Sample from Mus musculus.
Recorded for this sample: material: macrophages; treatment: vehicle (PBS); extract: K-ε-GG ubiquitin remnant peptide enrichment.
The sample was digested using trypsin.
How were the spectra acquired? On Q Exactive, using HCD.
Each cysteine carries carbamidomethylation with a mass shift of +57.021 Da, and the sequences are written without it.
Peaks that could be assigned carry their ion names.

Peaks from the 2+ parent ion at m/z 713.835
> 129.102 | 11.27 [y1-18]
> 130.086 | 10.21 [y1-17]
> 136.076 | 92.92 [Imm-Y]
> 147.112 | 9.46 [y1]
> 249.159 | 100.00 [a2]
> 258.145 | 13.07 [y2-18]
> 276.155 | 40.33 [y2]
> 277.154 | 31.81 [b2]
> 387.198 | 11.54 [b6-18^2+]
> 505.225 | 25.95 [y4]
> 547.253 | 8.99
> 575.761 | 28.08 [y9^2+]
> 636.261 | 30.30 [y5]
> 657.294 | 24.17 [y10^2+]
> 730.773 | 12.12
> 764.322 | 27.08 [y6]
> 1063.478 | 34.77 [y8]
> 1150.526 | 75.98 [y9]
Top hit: IYSGK(gg)QMNDEK, 0.99
Formula: C59H95N17O22S
Calculated monoisotopic mass: 1425.6558 Da
Cleavages seen: 8 of 10
From protein: Ubiquitin-like protein NEDD8 (Nedd8, P29595)
Position in protein: 44-54
Species: Mus musculus
Cleavage: one end was not made by the enzyme
Order taken from the database: G4-K5, N8-D9